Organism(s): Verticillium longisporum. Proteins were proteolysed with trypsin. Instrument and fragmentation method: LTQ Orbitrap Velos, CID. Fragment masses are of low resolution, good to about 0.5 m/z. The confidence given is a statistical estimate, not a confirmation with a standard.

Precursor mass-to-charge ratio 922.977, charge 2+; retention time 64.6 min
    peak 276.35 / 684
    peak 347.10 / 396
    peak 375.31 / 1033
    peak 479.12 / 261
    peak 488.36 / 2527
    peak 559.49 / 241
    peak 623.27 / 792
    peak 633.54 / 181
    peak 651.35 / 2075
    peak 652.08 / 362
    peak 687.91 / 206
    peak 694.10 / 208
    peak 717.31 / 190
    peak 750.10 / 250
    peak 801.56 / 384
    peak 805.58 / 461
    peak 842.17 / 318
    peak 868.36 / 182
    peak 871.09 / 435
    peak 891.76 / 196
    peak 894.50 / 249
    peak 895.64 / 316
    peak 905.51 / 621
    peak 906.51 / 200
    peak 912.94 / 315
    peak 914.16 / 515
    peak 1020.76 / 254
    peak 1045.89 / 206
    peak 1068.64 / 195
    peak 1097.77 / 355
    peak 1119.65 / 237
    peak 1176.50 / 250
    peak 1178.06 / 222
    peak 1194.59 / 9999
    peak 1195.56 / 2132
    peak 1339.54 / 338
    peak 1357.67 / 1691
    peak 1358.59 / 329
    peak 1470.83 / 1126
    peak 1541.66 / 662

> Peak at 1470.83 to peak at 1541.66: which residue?
The interval measures 70.83 and matches alanine (A), residue mass 71.04.

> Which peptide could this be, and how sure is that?
RFALYPGEEFEFALR
ID confidence: 90%

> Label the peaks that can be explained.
{"276.35": "a(2)", "347.10": "a(3)", "375.31": "b(3)", "488.36": "b(4)", "623.27": "a(5)", "633.54": "b(5)-H2O", "651.35": "b(5)", "805.58": "b(7)", "894.50": "y(7)-NH3", "914.16": "prec-H2O++", "1176.50": "y(10)-H2O", "1194.59": "y(10)", "1195.56": "y(10) isotope", "1357.67": "y(11)", "1358.59": "y(11) isotope", "1470.83": "y(12)", "1541.66": "y(13)"}

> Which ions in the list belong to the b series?
b3, b4, b5 and b7.

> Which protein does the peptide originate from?
Effector protein PevD1 like (HYQ45_011649, A0A8I2ZDY5), residues 90 to 104; number of other genes with the same peptide: 1.

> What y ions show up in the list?
y10, y11, y12 and y13.